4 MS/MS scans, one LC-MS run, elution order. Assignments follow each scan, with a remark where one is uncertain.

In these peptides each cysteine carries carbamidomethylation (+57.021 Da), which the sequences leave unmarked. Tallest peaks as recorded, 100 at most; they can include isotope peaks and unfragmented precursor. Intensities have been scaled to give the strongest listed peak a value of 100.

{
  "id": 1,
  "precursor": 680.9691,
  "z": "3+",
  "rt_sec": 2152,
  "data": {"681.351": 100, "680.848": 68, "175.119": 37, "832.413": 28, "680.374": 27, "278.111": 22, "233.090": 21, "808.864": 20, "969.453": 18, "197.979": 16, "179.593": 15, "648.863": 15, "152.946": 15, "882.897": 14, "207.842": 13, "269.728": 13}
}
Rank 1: YNFGGETDTSHATEQLDR
Confidence: low, 60%
Other possibilities: another sequence or form [low, 40%]
Explained peaks:
* 175.12 = y1
* 278.11 = b2
* 808.86 = y15++
* 832.41 = y7

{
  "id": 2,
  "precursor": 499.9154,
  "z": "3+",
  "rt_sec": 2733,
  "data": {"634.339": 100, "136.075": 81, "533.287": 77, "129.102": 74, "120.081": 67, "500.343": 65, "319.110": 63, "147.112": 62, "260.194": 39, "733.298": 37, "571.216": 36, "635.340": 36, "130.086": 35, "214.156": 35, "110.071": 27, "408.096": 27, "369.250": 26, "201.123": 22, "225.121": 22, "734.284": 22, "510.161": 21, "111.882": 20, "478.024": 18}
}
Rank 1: unknown

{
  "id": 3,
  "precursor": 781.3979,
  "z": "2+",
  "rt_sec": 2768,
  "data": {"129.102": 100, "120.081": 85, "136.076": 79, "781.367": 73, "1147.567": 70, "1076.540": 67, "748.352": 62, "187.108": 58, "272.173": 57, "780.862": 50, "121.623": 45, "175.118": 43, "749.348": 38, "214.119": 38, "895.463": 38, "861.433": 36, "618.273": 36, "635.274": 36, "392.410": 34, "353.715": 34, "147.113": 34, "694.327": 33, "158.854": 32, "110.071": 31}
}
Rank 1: VSVEAGSALIQACEK
Confidence: high, 99%
Other possibilities: nothing close
Precursor error: -0.3 ppm
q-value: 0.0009
Explained peaks:
* 129.10 = y1-H2O
* 147.11 = y1
* 187.11 = b2
* 635.27 = y5
* 748.35 = y6
* 861.43 = y7
* 1076.54 = y10
* 1147.57 = y11

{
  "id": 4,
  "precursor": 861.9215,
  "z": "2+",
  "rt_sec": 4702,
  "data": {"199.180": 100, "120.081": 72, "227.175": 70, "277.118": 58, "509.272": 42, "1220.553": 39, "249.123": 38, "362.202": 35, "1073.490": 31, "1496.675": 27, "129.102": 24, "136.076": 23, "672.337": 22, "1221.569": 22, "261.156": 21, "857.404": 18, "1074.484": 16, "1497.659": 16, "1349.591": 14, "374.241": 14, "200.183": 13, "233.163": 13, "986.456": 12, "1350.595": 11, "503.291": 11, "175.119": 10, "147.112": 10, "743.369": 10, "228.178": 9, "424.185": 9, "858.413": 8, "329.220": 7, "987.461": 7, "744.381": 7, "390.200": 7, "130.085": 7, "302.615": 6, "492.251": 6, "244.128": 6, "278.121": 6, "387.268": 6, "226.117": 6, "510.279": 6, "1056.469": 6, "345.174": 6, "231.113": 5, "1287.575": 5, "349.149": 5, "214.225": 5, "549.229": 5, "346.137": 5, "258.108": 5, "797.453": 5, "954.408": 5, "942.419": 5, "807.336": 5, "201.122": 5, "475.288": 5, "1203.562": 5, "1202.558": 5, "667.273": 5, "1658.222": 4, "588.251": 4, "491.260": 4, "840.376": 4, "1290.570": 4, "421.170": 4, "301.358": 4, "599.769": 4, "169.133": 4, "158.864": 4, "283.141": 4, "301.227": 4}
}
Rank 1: LIFEFSENAYFTNK
Confidence: high, 99%
Other possibilities: nothing close
Precursor error: -1.0 ppm
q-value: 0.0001
Explained peaks:
* 120.08 = Imm-F
* 129.10 = y1-H2O
* 130.09 = y1-NH3
* 136.08 = Imm-Y
* 147.11 = y1
* 199.18 = a2
* 200.18 = a2 iso1
* 227.18 = b2
* 228.18 = b2 iso1
* 231.11 = int FT-H2O
* 244.13 = y2-NH3
* 249.12 = int FT
* 261.16 = y2
* 277.12 = int FE
* 278.12 = int FE iso1
* 345.17 = y3-NH3
* 349.15 = int NAY
* 362.20 = y3
* 374.24 = b3
* 390.20 = int IFE
* 424.19 = int FEF
* 475.29 = a4
* 491.26 = y4-H2O
* 492.25 = y4-NH3
* 503.29 = b4
* 509.27 = y4
* 510.28 = y4 iso1
* 672.34 = y5
* 743.37 = y6
* 840.38 = y7-NH3
* 857.40 = y7
* 858.41 = y7 iso1
* 986.46 = y8
* 987.46 = y8 iso1
* 1056.47 = y9-NH3
* 1073.49 = y9
* 1074.48 = y9 iso1
* 1202.56 = y10-H2O
* 1203.56 = y10-H2O iso1
* 1220.55 = y10
* 1349.59 = y11
* 1350.60 = y11 iso1
* 1496.68 = y12

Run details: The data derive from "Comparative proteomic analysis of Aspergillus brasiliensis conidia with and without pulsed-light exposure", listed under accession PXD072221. The sample derives from Aspergillus brasiliensis CBS 101740. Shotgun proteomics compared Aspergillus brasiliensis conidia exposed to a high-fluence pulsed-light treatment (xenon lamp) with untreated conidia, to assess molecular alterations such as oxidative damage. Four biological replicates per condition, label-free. Sample conditions: strain: CBS 101740; material: conidia; treatment: pulsed light; dose: 1.24 J/cm2. Proteolytic enzyme: trypsin. Instrument of acquisition: Q Exactive HF.